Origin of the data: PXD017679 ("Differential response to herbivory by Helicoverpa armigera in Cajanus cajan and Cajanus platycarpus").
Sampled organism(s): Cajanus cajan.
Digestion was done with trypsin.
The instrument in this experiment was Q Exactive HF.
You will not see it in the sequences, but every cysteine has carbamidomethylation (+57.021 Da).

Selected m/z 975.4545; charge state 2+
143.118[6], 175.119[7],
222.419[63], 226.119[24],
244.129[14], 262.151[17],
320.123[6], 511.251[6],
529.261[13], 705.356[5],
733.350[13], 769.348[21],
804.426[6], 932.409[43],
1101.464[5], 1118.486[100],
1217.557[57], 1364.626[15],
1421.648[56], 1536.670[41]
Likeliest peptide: GLDKDGFVWYTNYESR, 99%
Mods: none
Calculated monoisotopic mass: 1948.8955 Da
Mass error: -0.6 ppm
Source protein: NAD(P)H-hydrate epimerase (KK1_009260, A0A151TSK2)
Location: 398-413
Observed mass: 1948.894 Da
Residues whose order the peaks leave open: G1-K4, T11-E14
Annotated peaks: {"y1": 175.12, "y2": 262.15, "y6": 769.35, "y7": 932.41, "y8": 1118.49, "y9": 1217.56, "y10": 1364.63, "y11": 1421.65, "y12": 1536.67, "b5": 529.26, "b7": 733.35, "y8-NH3": 1101.46, "b5-H2O": 511.25, "a2": 143.12, "a7": 705.36, "internal DK": 244.13, "internal DGF": 320.12}